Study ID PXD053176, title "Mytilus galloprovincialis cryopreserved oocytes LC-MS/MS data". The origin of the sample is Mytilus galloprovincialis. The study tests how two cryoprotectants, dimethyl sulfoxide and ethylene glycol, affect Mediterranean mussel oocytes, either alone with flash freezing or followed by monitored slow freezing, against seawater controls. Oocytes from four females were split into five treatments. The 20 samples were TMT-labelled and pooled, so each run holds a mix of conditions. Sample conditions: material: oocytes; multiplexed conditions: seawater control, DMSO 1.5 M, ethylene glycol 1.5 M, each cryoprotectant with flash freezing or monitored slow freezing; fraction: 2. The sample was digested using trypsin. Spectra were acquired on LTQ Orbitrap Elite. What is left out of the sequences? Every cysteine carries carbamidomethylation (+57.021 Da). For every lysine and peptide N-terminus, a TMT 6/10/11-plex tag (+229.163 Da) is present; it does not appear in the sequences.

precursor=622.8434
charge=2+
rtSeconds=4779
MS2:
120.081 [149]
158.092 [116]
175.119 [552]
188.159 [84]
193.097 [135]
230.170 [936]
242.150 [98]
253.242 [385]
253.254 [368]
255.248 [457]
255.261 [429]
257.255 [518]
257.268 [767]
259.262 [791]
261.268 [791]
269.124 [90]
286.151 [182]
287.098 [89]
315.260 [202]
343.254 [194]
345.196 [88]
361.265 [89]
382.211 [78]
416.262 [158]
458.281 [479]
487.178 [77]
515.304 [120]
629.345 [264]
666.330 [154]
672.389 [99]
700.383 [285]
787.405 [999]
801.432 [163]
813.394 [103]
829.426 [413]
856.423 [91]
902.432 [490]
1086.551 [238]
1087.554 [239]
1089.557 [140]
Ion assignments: 787.41 is y7, 230.17 is intact tag, 175.12 is y1, 902.43 is y8, 458.28 is b2, 829.43 is b6, 700.38 is b5, 629.35 is b4, 315.26 is a1, 343.25 is b1, 286.15 is y2-NH3, 801.43 is a6, 416.26 is y3, 515.30 is b3, 158.09 is y1-NH3, 672.39 is a5, 287.10 is internal DGN
Candidates, best first: {"LDGNAELQR": "99%"}
Chemical formula: C49[13C]4H90N15[15N]O18 | Calculated mass: 1243.6724 Da | Error: -0.1 ppm | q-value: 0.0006 | Protein match: Isocitrate dehydrogenase [NADP] (MGAL_10B004483, I1VYX3) | Precursor neutral mass: 1243.672 Da